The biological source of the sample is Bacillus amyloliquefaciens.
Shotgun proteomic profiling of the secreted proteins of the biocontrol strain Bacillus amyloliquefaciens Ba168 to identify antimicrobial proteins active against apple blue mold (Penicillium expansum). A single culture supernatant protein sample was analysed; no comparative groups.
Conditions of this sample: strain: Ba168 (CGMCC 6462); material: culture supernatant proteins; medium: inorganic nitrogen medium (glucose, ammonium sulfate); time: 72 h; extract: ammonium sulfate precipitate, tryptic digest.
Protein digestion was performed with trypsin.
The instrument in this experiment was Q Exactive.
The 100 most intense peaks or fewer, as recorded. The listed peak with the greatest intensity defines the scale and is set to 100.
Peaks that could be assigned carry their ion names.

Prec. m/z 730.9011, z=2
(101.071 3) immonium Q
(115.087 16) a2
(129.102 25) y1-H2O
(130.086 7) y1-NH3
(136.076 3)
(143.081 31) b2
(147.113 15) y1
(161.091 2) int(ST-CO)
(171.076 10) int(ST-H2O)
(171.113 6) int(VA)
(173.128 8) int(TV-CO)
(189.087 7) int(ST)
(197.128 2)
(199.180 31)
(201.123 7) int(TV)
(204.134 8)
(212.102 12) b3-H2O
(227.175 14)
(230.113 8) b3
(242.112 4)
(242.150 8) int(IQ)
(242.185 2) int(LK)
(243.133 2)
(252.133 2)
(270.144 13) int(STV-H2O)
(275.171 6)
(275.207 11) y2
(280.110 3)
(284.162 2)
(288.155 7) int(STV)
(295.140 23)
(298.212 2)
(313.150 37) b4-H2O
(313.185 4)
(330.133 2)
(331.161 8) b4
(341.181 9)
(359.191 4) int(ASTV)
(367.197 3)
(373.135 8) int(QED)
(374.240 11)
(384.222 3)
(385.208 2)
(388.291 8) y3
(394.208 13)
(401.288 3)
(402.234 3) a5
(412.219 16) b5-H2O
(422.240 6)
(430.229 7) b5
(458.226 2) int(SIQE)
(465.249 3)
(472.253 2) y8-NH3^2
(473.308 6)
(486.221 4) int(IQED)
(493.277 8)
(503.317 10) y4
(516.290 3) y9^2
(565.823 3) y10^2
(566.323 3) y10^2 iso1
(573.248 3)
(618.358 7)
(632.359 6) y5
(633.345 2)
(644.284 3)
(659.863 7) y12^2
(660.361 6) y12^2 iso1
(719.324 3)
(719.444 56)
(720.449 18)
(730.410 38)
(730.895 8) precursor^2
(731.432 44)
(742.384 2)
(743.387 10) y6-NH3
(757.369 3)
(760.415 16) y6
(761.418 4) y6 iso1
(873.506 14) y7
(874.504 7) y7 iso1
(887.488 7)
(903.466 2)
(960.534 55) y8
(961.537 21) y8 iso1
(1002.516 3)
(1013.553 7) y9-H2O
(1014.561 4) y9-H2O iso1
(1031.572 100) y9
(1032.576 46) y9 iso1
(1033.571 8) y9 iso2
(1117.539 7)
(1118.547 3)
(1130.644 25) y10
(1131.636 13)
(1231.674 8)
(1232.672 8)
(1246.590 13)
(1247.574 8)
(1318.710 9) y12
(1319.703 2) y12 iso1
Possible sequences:
1. AASTVASIQEDLKK 0.99
Molecular formula: C62H109N17O23 | Calculated mass: 1459.7882 Da | Bond coverage: 12 of 13 | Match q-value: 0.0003 | Protein match: Polyisoprenyl-teichoic acid--peptidoglycan teichoic acid transferase TagU (tagU, A0AAP7N775) | Position in protein: 38-51 | Precursor neutral mass: 1459.788 Da